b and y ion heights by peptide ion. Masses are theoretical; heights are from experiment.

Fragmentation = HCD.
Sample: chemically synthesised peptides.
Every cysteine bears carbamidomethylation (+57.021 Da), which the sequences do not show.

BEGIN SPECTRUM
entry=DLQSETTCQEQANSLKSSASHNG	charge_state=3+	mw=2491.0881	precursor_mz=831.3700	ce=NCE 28
     Mass Rel. Int.       ion
  229.118        49        b2
  327.141        12        y3
  357.177        38        b3
  444.209        27        b4
  659.274        20        y7
  715.337        22   y14(2+)
  779.366        23   y15(2+)
  859.382        35   y16(2+)
  909.905        61   y17(2+)
  960.429        98   y18(2+)
  960.934        74   b17(2+)
 1024.951        23   y19(2+)
 1068.467       100   y20(2+)
 1132.496        18   y21(2+)
END SPECTRUM

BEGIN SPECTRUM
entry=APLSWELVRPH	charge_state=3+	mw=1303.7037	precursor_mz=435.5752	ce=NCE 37
     Mass Rel. Int.       ion
  156.077        28        y1
  169.097        21        b2
  253.130        31        y2
  254.653         3    y4(2+)
  311.195         5    y5(2+)
  375.716         2    y6(2+)
  409.231        23        y3
  468.756         6    y7(2+)
  508.299        65        y4
  512.272         6    y8(2+)
  568.814         2    y9(2+)
  621.383        80        y5
  750.426       100        y6
  936.505        21        y7
 1023.537        31        y8
 1136.621         3        y9
END SPECTRUM

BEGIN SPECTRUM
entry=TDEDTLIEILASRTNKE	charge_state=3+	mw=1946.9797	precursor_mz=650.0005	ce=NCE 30
     Mass Rel. Int.       ion
  148.060         6        y1
  217.082       100        b2
  276.155         8        y2
  346.124        24        b3
  367.693         1    y6(2+)
  390.198         3        y3
  403.212         5    y7(2+)
  459.754         9    y8(2+)
  461.151        14        b4
  491.246         3        y4
  516.296        11    y9(2+)
  562.199         5        b5
  580.817        22   y10(2+)
  637.359        36   y11(2+)
  647.347         4        y5
  675.283         5        b6
  693.901        20   y12(2+)
  734.379        16        y6
  744.425        21   y13(2+)
  801.938        31   y14(2+)
  805.416        32        y7
  866.460        48   y15(2+)
  917.410         2        b8
  918.500        25        y8
  923.973        20   y16(2+)
 1030.494         1        b9
 1031.584        13        y9
 1160.627        18       y10
 1273.711         6       y11
 1386.795         1       y12
 1457.748         1       b13
END SPECTRUM

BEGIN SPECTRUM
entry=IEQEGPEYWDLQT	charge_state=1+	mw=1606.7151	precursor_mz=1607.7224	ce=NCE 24
     Mass Rel. Int.       ion
  248.124         2        y2
  361.208         1        y3
  371.193         2        b3
  500.235         3        b4
  557.257         6        b5
  654.309         2        b6
  662.314         8        y5
  783.352        24        b7
  825.378        13        y6
  946.415        80        b8
 1051.473        40        y8
 1108.495        65        y9
 1132.495        90        b9
 1237.537        23       y10
 1247.521        73       b10
 1360.606       100       b11
 1365.596        32       y11
 1488.664        99       b12
 1494.638         4       y12
END SPECTRUM

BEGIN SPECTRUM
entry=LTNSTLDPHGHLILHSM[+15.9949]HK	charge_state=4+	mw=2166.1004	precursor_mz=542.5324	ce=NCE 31
     Mass Rel. Int.       ion
  147.113        43        y1
  215.139        39        b2
  284.172         5        y2
  328.153         7    y5(2+)
  442.568         5   y11(3+)
  474.919        52   y12(3+)
  518.239         8        y4
  594.819         9   y10(2+)
  613.649         7   y16(3+)
  630.346        18        b6
  655.298        20        y5
  663.348        10   y11(2+)
  711.875       100   y12(2+)
  768.382        18        y6
  769.388        34   y13(2+)
  825.930        23   y14(2+)
  876.454        21   y15(2+)
  881.466         6        y7
  919.970        29   y16(2+)
END SPECTRUM

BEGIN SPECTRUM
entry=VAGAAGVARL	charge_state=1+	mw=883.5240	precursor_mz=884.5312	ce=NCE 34
     Mass Rel. Int.       ion
  171.113         7        b2
  228.134        39        b3
  288.203        14        y2
  299.171        46        b4
  359.240        14        y3
  370.208        22        b5
  427.230       100        b6
  458.309         6        y4
  515.330        13        y5
  526.298        50        b7
  586.367         8        y6
  597.336        13        b8
  657.404         5        y7
  714.426        10        y8
  753.437        60        b9
END SPECTRUM

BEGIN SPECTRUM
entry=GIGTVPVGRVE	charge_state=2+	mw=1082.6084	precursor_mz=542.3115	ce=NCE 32
     Mass Rel. Int.       ion
  148.060         1        y1
  171.113         5        b2
  228.134         2        b3
  247.129         1        y2
  328.690        11    y6(2+)
  329.182         5        b4
  378.224         1    y7(2+)
  403.230         1        y3
  428.250         2        b5
  460.251         3        y4
  559.320         3        y5
  656.373       100        y6
  755.441        11        y7
  856.489         2        y8
  913.510        12        y9
END SPECTRUM

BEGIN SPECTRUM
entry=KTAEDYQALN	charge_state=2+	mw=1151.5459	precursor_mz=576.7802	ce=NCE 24
     Mass Rel. Int.       ion
  133.061        82        y1
  230.150         1        b2
  246.145        27        y2
  301.187         2        b3
  317.182         9        y3
  418.693        24    b7(2+)
  430.230         5        b4
  445.241         2        y4
  454.211        49    b8(2+)
  510.753        10    b9(2+)
  545.257         5        b5
  608.304         2        y5
  708.320         9        b6
  723.331         1        y6
  836.378        29        b7
  907.416       100        b8
 1020.500        83        b9
END SPECTRUM

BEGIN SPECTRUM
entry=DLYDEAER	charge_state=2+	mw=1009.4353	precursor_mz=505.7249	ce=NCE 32
     Mass Rel. Int.       ion
  175.119        21        y1
  229.118        21        b2
  304.162         4        y2
  375.199        16        y3
  391.669         4    y6(2+)
  392.182         3        b3
  448.211         2    y7(2+)
  504.241        43        y4
  619.268        79        y5
  782.332       100        y6
END SPECTRUM

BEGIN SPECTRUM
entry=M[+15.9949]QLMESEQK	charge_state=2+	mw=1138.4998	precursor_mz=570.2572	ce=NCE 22
     Mass Rel. Int.       ion
  147.113        12        y1
  275.171        17        y2
  276.101        85        b2
  376.168         1    y6(2+)
  389.185        56        b3
  404.214         5        y3
  432.710         1    y7(2+)
  491.246        28        y4
  496.740         1    y8(2+)
  520.226        15        b4
  620.289        41        y5
  649.268        12        b5
  736.300         2        b6
  751.329       100        y6
  864.413        97        y7
  992.472         7        y8
  993.402         8        b8
END SPECTRUM

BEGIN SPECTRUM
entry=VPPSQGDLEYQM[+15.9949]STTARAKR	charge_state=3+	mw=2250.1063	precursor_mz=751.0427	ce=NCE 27
     Mass Rel. Int.       ion
  175.119         4        y1
  197.128        13        b2
  381.213         1        b4
  509.272         1        b5
  664.841         2   y11(2+)
  729.362         3   y12(2+)
  785.904         6   y13(2+)
  843.417         1   y14(2+)
  871.928         6   y15(2+)
  935.957         4   y16(2+)
  979.473         7   y17(2+)
 1028.000       100   y18(2+)
 1076.526         3   y19(2+)
END SPECTRUM

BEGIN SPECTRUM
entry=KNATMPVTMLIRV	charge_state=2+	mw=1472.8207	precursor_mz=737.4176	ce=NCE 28
     Mass Rel. Int.       ion
  118.086        22        y1
  243.145         8        b2
  274.187         7        y2
  314.182         7        b3
  415.230         8        b4
  546.270        28        b5
  643.323         8        b6
  928.565       100        y8
  974.480        12        b9
 1059.605        22        y9
 1160.653        17       y10
 1231.690        17       y11
 1345.733        18       y12
END SPECTRUM

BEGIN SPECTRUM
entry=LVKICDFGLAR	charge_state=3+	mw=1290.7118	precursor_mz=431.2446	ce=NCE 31
     Mass Rel. Int.       ion
  175.119        18        y1
  180.124         1    y3(2+)
  213.160         8        b2
  246.156        19        y2
  282.169         1    y5(2+)
  307.688         1    b5(2+)
  341.255         9        b3
  359.240        15        y3
  365.202         3    b6(2+)
  416.262       100        y4
  419.697         1    y7(2+)
  454.339         6        b4
  476.239         1    y8(2+)
  540.287        43    y9(2+)
  563.330        44        y5
  589.821        14   y10(2+)
  614.369         2        b5
  678.357        19        y6
  729.396        12        b6
  838.388        54        y7
  933.486         3        b8
  951.472        47        y8
 1079.567         1        y9
END SPECTRUM

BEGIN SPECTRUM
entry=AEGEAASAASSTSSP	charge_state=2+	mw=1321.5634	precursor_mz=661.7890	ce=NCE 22
     Mass Rel. Int.       ion
  116.071       100        y1
  201.087         8        b2
  203.103        40        y2
  258.108         6        b3
  290.135         6        y3
  387.151        11        b4
  391.182         3        y4
  458.188         9        b5
  478.214         6        y5
  529.225        21        b6
  565.246        12        y6
  616.257         9        b7
  636.284        10        y7
  687.294        12        b8
  707.321         6        y8
  758.332        21        b9
  794.353         9        y9
  845.364         9       b10
  865.390         4       y10
  932.396         4       b11
  936.427         3       y11
 1033.443         5       b12
 1120.475         9       b13
 1207.507        22       b14
END SPECTRUM